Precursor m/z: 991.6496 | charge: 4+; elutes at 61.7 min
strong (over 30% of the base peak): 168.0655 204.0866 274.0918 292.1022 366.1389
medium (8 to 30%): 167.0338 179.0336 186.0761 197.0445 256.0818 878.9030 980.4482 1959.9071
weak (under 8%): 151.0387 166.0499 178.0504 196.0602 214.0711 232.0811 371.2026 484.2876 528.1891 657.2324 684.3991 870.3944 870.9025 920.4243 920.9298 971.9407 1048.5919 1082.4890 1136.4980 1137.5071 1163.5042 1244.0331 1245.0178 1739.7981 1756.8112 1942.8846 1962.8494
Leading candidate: DN[Glycan:HexNAc4Hex5NeuAc2]C[Carbamidomethyl]TSMGGHLSILHSK picked at isotope +2
Confidence in the match: good, 90%
Bonds covered: 4 of 15; Neutral mass: 3962.569 Da (M+2 peak); Residues whose order the peaks leave open: D1-M6, G7-L10, S11-I12, H14-K16
Peak identities:
168.0655  HexNAc-2H2O oxonium
186.0761  HexNAc-H2O oxonium
204.0866  HexNAc oxonium
274.0918  NeuAc-H2O oxonium
292.1022  NeuAc oxonium
366.1389  HexHexNAc oxonium
371.2026  y3
484.2876  y4
528.1891  Hex2HexNAc oxonium
657.2324  HexHexNAcNeuAc oxonium
684.3991  y6
878.9030  Y0²⁺
980.4482  Y1²⁺
1048.5919  y10
1244.0331  Y4²⁺
1756.8112  Y0
1959.9071  Y1

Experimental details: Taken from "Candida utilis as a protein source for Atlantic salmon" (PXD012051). The sample derives from Salmo salar. The sample: material: blood plasma. The digestion used trypsin. The experiment used Q Exactive as its mass spectrometer.